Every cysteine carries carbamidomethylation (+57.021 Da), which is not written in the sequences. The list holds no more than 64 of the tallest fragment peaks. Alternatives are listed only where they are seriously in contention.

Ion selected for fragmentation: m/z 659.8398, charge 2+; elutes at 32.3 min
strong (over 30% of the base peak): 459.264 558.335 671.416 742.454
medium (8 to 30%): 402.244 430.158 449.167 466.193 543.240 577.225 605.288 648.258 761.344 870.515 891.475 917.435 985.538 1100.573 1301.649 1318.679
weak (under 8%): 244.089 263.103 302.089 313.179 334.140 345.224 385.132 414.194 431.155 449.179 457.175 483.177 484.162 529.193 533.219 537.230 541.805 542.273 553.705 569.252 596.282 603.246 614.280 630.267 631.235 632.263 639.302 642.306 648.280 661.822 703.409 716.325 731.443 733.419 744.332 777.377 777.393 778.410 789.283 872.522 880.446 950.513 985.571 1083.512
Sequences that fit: {"FADDQAIVGGLGR": "99%"}
Chemical formula: C57H91N17O19
Error: -2.0 ppm
Explained intensity: 70%
Bond coverage: 9 of 12
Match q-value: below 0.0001
Protein match: Acetyl-coenzyme A carboxylase carboxyl transferase subunit alpha (accA, B8H2N7)
Protein positions: 93-105
Observed mass: 1317.665 Da
Assigned peaks: 558.335 is y6 | 459.264 is y5 | 742.454 is y8 | 671.416 is y7 | 1318.679 is prec | 577.225 is b5 | 1100.573 is y11 | 648.258 is b6 | 870.515 is y9 | 449.167 is b4 | 985.538 is y10 | 402.244 is y4 | 761.344 is b7 | 430.158 is int(ADDQ) | 917.435 is b9 | 334.140 is b3 | 542.273 is y11-NH3²⁺ | 431.155 is b4-H2O | 631.235 is b6-NH3 | 345.224 is y3

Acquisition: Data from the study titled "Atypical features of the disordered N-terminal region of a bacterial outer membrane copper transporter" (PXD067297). This sample is of Caulobacter vibrioides NA1000 origin. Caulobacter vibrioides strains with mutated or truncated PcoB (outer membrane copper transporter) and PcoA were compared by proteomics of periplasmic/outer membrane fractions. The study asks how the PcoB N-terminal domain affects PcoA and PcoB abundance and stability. Sample details: strain: NA1000; medium: PYE. Digest: trypsin. The mass spectrometer was timsTOF Pro.